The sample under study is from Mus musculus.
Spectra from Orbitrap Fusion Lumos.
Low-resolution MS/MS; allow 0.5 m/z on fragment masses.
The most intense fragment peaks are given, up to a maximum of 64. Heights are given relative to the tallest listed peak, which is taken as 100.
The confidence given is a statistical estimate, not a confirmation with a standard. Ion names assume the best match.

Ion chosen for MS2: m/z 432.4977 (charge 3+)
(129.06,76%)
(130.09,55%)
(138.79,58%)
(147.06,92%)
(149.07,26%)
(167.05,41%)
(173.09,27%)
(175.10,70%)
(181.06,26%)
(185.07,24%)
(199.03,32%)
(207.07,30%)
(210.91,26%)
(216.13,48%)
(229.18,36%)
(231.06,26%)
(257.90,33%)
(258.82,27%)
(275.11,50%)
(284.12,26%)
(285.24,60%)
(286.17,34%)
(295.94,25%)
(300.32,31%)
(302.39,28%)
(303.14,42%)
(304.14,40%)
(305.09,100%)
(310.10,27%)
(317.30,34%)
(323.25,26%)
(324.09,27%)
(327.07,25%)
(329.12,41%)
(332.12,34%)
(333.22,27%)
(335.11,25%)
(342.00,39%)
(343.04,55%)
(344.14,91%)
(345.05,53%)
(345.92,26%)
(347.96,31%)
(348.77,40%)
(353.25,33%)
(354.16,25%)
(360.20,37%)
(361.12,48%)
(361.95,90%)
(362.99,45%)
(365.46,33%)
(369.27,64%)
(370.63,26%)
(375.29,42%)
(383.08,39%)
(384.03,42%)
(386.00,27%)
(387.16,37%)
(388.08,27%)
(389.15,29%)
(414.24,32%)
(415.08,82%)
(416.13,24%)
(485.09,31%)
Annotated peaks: 147.06 -> y_1 +K, 275.11 -> y_5++, 207.07 -> b_2-H3PO4, 305.09 -> y_3 or b_2
Candidate sequences:
- HS(ph)PTEDDESAK | 0.85
- HSPT(ph)EDDESAK | 0.15
Too few site-determining ions to place the modification firmly.
Modified residues: phosphorylation on S2
Matched intensity: 10%
Bonds covered: 2 of 10
Source protein: Microtubule-associated protein 1B (Map1b, P14873)
Species: Mus musculus
Order not shown by the fragments: H1-D6, D7-A10